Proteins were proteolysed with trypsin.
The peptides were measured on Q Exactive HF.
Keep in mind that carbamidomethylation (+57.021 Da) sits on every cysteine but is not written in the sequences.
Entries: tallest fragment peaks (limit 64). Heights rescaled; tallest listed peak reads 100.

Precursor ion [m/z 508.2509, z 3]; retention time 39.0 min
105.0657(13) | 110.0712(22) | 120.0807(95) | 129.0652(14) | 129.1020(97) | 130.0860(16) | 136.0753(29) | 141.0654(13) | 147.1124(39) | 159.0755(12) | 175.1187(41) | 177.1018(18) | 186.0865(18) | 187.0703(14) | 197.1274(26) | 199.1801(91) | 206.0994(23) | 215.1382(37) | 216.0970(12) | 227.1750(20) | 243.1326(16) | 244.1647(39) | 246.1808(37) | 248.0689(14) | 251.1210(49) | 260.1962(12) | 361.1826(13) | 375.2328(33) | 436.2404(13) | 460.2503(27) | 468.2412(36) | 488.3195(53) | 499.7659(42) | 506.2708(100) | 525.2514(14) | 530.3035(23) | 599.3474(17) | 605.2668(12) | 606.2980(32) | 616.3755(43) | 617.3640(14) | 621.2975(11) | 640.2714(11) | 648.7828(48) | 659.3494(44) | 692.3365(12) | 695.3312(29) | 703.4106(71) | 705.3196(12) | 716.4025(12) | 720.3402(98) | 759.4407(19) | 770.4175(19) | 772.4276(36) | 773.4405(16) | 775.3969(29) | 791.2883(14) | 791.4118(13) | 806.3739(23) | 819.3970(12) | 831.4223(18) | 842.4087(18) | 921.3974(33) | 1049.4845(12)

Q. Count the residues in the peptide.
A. 13 residues long.

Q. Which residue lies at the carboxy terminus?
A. Arginine [R].

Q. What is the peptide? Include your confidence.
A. LLSCKDGQDPFSR - confident

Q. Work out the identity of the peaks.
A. [(175.1187, "y1 +R"), (506.2708, "y4 +PFS"), (621.2975, "y5 +D"), (806.3739, "y7 +GQ"), (921.3974, "y8 +D"), (1049.4845, "y9 +K"), (525.2514, "y9^2+"), (605.2668, "y10^2+ +C"), (648.7828, "y11^2+ +S"), (705.3196, "y12^2+ +L"), (227.1750, "b2 +LL"), (640.2714, "y11-NH3^2+"), (199.1801, "a2"), (120.0807, "imm(F)")]
Apparently also in the isolation window: RQYSANVSQLSLR, 3+, precursor 507.94. Ions: y3 375.2328, y4 488.3195, b5 606.2980, y5 616.3755, y6 703.4106, b6 720.3402